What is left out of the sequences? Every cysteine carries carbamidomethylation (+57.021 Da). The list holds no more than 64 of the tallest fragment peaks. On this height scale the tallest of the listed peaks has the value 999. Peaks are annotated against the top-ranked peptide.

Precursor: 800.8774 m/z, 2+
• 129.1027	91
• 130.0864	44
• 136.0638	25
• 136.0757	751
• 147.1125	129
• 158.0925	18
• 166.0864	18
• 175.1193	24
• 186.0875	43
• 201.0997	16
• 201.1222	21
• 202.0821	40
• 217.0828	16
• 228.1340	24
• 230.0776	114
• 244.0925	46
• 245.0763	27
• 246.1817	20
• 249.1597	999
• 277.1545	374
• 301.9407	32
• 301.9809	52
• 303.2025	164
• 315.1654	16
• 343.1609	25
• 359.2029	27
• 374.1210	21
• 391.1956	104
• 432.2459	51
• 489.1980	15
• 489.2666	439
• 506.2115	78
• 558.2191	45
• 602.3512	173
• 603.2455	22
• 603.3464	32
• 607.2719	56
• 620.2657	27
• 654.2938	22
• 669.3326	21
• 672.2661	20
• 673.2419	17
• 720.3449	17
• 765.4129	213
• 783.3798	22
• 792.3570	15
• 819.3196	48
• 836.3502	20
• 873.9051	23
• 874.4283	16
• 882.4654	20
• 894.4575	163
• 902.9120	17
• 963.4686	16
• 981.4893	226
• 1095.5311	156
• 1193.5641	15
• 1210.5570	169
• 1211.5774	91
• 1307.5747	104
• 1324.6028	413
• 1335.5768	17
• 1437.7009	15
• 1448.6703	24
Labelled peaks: 147.1125 [y1], 246.1817 [y2], 303.2025 [y3], 432.2459 [y4], 489.2666 [y5], 602.3512 [y6], 765.4129 [y7], 894.4575 [y8], 981.4893 [y9], 1095.5311 [y10], 1210.5570 [y11], 1324.6028 [y12], 277.1545 [b2], 391.1956 [b3], 620.2657 [b5], 129.1027 [y1-H2O], 130.0864 [y1-NH3], 1307.5747 [y12-NH3], 654.2938 [y12-NH3^2], 489.1980 [b4-NH3], 603.2455 [b5-NH3], 819.3196 [b7-NH3], 249.1597 [a2], 792.3570 [parent-NH3^2], 202.0821 [internal NS], 217.0828 [internal SE], 228.1340 [internal LN], 230.0776 [internal ND], 244.0925 [internal GEG], 343.1609 [internal LND], 136.0757 [Y immonium]
Suggested sequence: YLNDNSEYIGEGVK - confident
Formula: C70H105N17O26
Calculated monoisotopic mass: 1599.7417 Da
Precursor error: -0.9 ppm
Intensity explained: 85%
Measured neutral mass: 1599.740 Da
Residues the ladder does not order: Y1-L2

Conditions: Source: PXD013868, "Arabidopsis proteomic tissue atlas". The sample was sourced from Arabidopsis thaliana. Experimental condition: strain: Columbia-0; genotype: wild type. Proteins were proteolysed with trypsin. Peptides were fragmented with HCD and the spectra were recorded on Q Exactive HF.